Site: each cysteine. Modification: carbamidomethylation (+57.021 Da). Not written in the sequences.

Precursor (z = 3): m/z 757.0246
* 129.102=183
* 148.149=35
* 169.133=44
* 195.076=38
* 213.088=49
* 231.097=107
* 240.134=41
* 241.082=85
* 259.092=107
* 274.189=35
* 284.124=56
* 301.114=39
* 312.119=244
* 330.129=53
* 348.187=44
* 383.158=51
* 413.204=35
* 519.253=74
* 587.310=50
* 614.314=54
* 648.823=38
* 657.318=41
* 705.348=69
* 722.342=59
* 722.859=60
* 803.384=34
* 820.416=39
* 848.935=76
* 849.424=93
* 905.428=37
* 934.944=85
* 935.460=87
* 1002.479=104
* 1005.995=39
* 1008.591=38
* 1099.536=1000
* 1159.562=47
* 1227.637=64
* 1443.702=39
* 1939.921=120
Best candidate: EEAAGDGPVSEKPPAESVGNGGSK (confident, 99%)
Modified residues: none
Formula: C93H149N27O39
Monoisotopic mass: 2268.0506 Da
Precursor error: +0.6 ppm
Explained intensity: 76%
Bonds covered: 13 of 23
Measured neutral mass: 2268.052 Da
Order not shown by the fragments: G5-D6, P8-V9, S10-E11, A15-E16, S17-V18, G19-N20, G21-K24
Fragment matches: y4 348.19; y6 519.25; y8 705.35; y10 905.43; y11 1002.48; y12 1099.54; y13 1227.64; y13²⁺ 614.31; y15 1443.70; y17²⁺ 820.42; y18²⁺ 848.94; y20²⁺ 934.94; y21 1939.92; y22²⁺ 1006.00; b2 259.09; b3 330.13; y1-H2O 129.10; b2-H2O 241.08; b3-H2O 312.12; b4-H2O 383.16; a2 231.10; int. AGDG 301.11; int. PVSE 413.20

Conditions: The digest was prepared with trypsin. Instrument of acquisition: Orbitrap Fusion Lumos.